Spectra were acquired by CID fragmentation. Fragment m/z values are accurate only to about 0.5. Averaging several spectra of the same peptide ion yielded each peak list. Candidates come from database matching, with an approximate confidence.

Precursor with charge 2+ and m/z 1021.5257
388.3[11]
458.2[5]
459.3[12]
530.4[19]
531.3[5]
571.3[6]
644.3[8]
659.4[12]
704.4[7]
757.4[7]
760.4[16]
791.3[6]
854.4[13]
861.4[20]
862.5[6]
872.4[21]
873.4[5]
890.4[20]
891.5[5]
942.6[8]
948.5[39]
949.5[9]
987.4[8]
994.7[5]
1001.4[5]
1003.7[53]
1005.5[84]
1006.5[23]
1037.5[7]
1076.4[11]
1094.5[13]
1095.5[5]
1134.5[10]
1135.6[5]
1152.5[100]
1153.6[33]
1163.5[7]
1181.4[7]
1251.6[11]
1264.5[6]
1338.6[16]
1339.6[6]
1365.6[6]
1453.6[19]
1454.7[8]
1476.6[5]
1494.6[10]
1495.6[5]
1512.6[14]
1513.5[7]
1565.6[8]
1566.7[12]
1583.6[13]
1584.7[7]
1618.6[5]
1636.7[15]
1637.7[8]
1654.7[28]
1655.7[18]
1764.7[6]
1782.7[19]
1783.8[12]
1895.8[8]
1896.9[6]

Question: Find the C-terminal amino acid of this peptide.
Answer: K, that is, lysine.

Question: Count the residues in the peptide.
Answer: Length: 20 residues.

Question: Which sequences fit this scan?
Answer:
1) SAFGLLDSVFGSTTEAAQLK | near certain

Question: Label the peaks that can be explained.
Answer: 1152.5 -> y11 | 1005.5 -> y10 | 948.5 -> y9 | 1153.6 -> y11 iso1 | 1654.7 -> b17 | 1006.5 -> y10 iso1 | 872.4 -> b9-H2O | 890.4 -> b9 | 861.4 -> y8 | 1782.7 -> b18 | 530.4 -> y5 | 1453.6 -> y14 | 1655.7 -> b17 iso1 | 1338.6 -> y13 | 760.4 -> y7 | 1636.7 -> b17-H2O | 1512.6 -> b15 | 1094.5 -> b11 | 1583.6 -> b16 | 459.3 -> y4 | 1783.8 -> b18 iso1 | 1566.7 -> y15 | 659.4 -> y6 | 388.3 -> y3 | 1251.6 -> y12 | 1076.4 -> b11-H2O | 1134.5 -> y11-H2O | 1494.6 -> b15-H2O | 949.5 -> y9 iso1 | 942.6 -> y18 2+ | 1565.6 -> b16-H2O | 1895.8 -> b19 | 1454.7 -> y14 iso1 | 987.4 -> y10-H2O | 1637.7 -> b17-H2O iso1 | 1513.5 -> b15 iso1 | 1037.5 -> b10 | 1584.7 -> b16 iso1 | 1181.4 -> b12 | 704.4 -> b7 | 1163.5 -> b12-H2O | 1339.6 -> y13 iso1 | 1264.5 -> b13-H2O | 1896.9 -> b19 iso1 | 1365.6 -> b14-H2O | 791.3 -> b8 | 571.3 -> b6-H2O | 1764.7 -> b18-H2O | 531.3 -> y5 iso1 | 891.5 -> b9 iso1 | 1135.6 -> y11-H2O iso1 | 458.2 -> b5-H2O | 1495.6 -> b15-H2O iso1 | 1095.5 -> b11 iso1

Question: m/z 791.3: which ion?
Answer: m/z 791.3 corresponds to b8, i.e. the first 8 residues (SAFGLLDS), charge 1+.